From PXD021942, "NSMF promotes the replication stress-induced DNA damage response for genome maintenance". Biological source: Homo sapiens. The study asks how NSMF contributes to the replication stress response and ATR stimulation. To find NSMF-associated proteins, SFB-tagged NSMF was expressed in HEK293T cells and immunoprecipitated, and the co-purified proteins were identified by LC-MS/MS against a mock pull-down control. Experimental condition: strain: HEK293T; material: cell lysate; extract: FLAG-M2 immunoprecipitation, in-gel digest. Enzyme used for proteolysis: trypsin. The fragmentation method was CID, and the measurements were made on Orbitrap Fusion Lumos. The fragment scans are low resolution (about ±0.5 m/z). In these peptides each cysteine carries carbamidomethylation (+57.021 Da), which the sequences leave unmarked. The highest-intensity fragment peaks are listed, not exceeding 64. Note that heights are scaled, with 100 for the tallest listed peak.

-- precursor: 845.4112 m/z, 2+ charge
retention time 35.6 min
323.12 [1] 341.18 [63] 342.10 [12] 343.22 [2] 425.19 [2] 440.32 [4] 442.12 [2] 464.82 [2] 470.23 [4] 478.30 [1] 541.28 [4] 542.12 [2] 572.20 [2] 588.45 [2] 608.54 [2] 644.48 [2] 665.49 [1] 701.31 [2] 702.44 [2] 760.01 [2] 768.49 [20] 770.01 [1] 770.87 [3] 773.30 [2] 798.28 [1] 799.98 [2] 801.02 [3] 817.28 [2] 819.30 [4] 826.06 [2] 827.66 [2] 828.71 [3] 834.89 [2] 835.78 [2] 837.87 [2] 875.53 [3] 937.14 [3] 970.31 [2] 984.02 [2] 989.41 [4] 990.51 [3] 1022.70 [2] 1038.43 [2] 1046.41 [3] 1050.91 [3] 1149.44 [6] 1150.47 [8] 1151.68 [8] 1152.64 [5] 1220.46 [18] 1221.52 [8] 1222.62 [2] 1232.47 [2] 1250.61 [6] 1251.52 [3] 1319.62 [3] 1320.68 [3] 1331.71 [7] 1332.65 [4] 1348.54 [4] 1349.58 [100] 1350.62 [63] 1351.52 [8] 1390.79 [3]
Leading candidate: GLEAVACDTEGFVPPK (0.99)
Modifications: only the fixed ones
Elemental formula: C74H116N18O25S
Share of listed intensity explained: 70%
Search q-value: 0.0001
Protein: NMDA receptor synaptonuclear signaling and neuronal migration factor (NSMF, Q6X4W1)
Species: Homo sapiens
Neutral mass: 1688.808 Da
Residues whose order the peaks leave open: G1-E3, D8-T9, G11-F12, P14-K16
Peak labels:
323.12 [1] [n/a] 341.18 [63] [y3] 342.10 [12] [n/a] 343.22 [2] [n/a] 425.19 [2] [n/a] 440.32 [4] [y4] 442.12 [2] [a5] 464.82 [2] [n/a] 470.23 [4] [b5] 478.30 [1] [n/a] 541.28 [4] [b6] 542.12 [2] [b6 M+1] 572.20 [2] [n/a] 588.45 [2] [n/a] 608.54 [2] [n/a] 644.48 [2] [y6] 665.49 [1] [n/a] 701.31 [2] [b7] 702.44 [2] [n/a] 760.01 [2] [n/a] 768.49 [20] [n/a] 770.01 [1] [n/a] 770.87 [3] [n/a] 773.30 [2] [y7] 798.28 [1] [n/a] 799.98 [2] [n/a] 801.02 [3] [n/a] 817.28 [2] [n/a] 819.30 [4] [n/a] 826.06 [2] [n/a] 827.66 [2] [n/a] 828.71 [3] [n/a] 834.89 [2] [n/a] 835.78 [2] [n/a] 837.87 [2] [n/a] 875.53 [3] [n/a] 937.14 [3] [n/a] 970.31 [2] [n/a] 984.02 [2] [n/a] 989.41 [4] [y9] 990.51 [3] [n/a] 1022.70 [2] [n/a] 1038.43 [2] [n/a] 1046.41 [3] [b10] 1050.91 [3] [n/a] 1149.44 [6] [y10] 1150.47 [8] [n/a] 1151.68 [8] [n/a] 1152.64 [5] [n/a] 1220.46 [18] [y11] 1221.52 [8] [y11 M+1] 1222.62 [2] [n/a] 1232.47 [2] [n/a] 1250.61 [6] [b12] 1251.52 [3] [b12 M+1] 1319.62 [3] [y12] 1320.68 [3] [y12 M+1] 1331.71 [7] [b13-18] 1332.65 [4] [b13-18 M+1] 1348.54 [4] [n/a] 1349.58 [100] [b13] 1350.62 [63] [b13 M+1] 1351.52 [8] [n/a] 1390.79 [3] [y13]